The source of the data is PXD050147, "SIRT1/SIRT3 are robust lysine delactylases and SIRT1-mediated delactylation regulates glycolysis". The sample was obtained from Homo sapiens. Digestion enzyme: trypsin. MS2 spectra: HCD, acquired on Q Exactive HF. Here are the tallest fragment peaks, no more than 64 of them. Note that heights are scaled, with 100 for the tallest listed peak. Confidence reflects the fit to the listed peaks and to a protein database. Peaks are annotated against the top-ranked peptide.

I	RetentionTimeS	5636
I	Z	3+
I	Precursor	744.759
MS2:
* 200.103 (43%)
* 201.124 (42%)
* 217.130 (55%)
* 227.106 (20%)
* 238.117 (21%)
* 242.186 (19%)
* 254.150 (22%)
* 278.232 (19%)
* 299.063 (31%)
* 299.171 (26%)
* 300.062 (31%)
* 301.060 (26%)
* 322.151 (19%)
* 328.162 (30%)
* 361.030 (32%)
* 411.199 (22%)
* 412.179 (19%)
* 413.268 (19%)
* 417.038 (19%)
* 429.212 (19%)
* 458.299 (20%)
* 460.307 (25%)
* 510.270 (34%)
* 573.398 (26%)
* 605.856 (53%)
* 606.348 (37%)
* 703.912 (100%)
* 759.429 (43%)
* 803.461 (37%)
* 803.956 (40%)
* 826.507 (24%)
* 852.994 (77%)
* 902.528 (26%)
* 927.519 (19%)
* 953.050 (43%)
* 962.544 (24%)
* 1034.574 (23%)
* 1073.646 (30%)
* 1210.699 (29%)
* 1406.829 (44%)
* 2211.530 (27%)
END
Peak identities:
  200.10 b3
  201.12 TV internal
  242.19 y2-18
  299.17 VAQ internal
  328.16 b4
  411.20 b5-18
  412.18 b5-17
  429.21 b5
  460.31 y3
  510.27 b6-18
  573.40 y4
  605.86 y9^2+
  703.91 y11^2+
  759.43 y12-17^2+
  803.46 y13^2+
  803.96 y13^2+ 13C
  852.99 y14^2+
  902.53 y15^2+
  953.05 y16^2+
  1034.57 b19-18^2+
  1073.65 y8
  1210.70 y9
  1406.83 y11
First choice: AAGQTVVAQPVHMQQLLK(+72.02)LK
Match confidence: 0.55
Next best: AAGQTVVAQPVHMQQLLKLK(+72.02), 0.20
These differ only in where the modification sits.